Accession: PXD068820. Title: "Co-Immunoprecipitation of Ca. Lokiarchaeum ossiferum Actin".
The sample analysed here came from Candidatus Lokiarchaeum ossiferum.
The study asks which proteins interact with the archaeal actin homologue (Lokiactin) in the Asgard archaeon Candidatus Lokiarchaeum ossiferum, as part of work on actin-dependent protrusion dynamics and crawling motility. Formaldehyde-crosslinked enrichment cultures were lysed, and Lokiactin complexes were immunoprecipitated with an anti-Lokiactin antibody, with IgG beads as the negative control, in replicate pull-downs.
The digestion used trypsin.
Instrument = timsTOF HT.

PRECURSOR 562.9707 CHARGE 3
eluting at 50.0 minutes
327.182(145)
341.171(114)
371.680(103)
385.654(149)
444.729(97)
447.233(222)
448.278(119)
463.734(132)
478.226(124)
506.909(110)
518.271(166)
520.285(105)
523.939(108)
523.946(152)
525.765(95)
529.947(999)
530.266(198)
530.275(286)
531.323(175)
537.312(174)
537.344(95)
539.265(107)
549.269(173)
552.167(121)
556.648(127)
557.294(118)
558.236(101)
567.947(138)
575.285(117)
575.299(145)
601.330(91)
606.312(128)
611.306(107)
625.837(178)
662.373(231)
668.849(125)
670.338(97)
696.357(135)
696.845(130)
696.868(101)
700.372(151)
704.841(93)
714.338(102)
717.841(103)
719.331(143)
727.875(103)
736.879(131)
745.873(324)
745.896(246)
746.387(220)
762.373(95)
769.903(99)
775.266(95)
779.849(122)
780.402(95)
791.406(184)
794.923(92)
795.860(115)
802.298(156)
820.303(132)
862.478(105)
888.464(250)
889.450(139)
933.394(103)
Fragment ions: 529.95: y14³⁺ | 888.46: y7 | 745.90: y13²⁺ | 662.37: y5 | 791.41: y6 | 531.32: y4 | 518.27: y8²⁺ | 696.36: y12²⁺ | 736.88: y13-H2O²⁺ | 557.29: p-NH3³⁺ | 611.31: y10²⁺ | 444.73: y7²⁺ | 762.37: b14-NH3²⁺ | 537.34: b6
Best hit: VPVGLADFPEMVERK, 99%
Calculated mass: 1685.8811 Da
Error: +5.4 ppm
Explained intensity: 31%
Bond coverage: 10 of 14
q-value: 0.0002
Residues whose order the peaks leave open: G4-L5, V12-K15